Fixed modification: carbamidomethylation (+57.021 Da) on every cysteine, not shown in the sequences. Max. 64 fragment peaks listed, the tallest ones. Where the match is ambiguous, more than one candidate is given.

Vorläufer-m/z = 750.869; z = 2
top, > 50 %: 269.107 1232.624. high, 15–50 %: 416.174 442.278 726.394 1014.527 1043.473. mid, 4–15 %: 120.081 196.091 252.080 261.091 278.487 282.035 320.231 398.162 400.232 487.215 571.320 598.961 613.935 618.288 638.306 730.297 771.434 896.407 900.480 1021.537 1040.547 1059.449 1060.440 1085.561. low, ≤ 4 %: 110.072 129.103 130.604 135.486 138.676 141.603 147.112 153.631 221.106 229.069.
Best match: MHFANQ(deam)SIEPLGR
ID confidence: 0.98
Theoretical neutral mass: 1499.7191 Da; Intensity explained: 64%; Measured neutral mass: 1499.723 Da; Order not shown by the fragments: M1-H2, S7-I8, P10-R13
Peak annotations: 442.28: y4, 571.32: y5 +E, 771.43: y7 +SI, 900.48: y8 +Q(deam), 1014.53: y9 +N, 1085.56: y10 +A, 1232.62: y11 +F, 269.11: b2 +MH, 416.17: b3 +F, 487.22: b4 +A, 730.30: b6 +NQ(deam), 1059.45: b9 +SIE, 398.16: b3-H2O, 110.07: Imm-H, 120.08: Imm-F

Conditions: Taxon: Homo sapiens. The protease here was trypsin. The peptide ions were fragmented by HCD.